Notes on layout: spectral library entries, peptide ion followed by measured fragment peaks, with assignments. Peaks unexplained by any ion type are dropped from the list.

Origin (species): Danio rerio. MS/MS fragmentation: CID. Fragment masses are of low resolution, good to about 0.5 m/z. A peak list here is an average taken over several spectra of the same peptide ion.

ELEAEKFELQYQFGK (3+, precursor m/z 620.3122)
351.20;159 = y3
354.20;84 = b3-H2O
385.80;75 = y6^2+
425.20;152 = b4-H2O
442.20;115 = y7^2+
479.40;133 = y4
536.40;119 = b9-H2O^2+
554.20;252 = b5-H2O
555.20;77 = b5-H2O M+1
580.20;65 = y9^2+
600.40;84 = b10-H2O^2+
614.40;999 = precursor-H2O^3+
642.40;542 = y5
643.40;227 = y5 M+1
644.40;538 = y10^2+
708.80;169 = y11^2+
744.40;248 = y12^2+
754.80;58 = b12^2+
770.40;256 = y6
771.40;119 = y6 M+1
809.40;164 = y13^2+
829.40;63 = b7-H2O
883.60;63 = y7
1199.60;71 = b10-H2O
Reliability: 99%

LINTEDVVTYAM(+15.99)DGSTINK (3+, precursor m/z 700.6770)
261.00;601 = y2
374.40;150 = y3
475.20;322 = y4
476.80;194 = y9^2+
558.20;224 = y10^2+
608.80;529 = y11^2+
619.40;268 = y6
658.40;282 = y12^2+ or a6
695.00;848 = precursor-H2O^3+
734.20;204 = y7
768.40;233 = b7-NH3
785.40;216 = b7
863.80;147 = b16^2+
867.40;269 = b8-NH3
881.40;351 = y8
882.40;198 = y8 M+1
884.60;394 = b8
885.40;276 = b8 M+1
911.80;999 = b17-H2O^2+
920.40;372 = b17^2+
937.40;361 = y17^2+
952.40;450 = y9
953.40;163 = y9 M+1
977.80;186 = b18^2+
1148.60;338 = b10
Reliability: 99%

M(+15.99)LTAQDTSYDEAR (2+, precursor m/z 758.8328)
344.20;120 = b3-H2O
362.20;117 = b3
375.20;213 = y3
490.20;155 = y4
653.40;327 = y5
722.40;139 = y6-H2O
740.40;345 = y6
749.80;999 = precursor-H2O^2+
841.40;400 = y7
842.40;219 = y7 M+1
956.40;596 = y8
1084.60;368 = y9
1085.60;126 = y9 M+1
1155.60;462 = y10
1156.60;314 = y10 M+1
1256.60;550 = y11
Reliability: 99%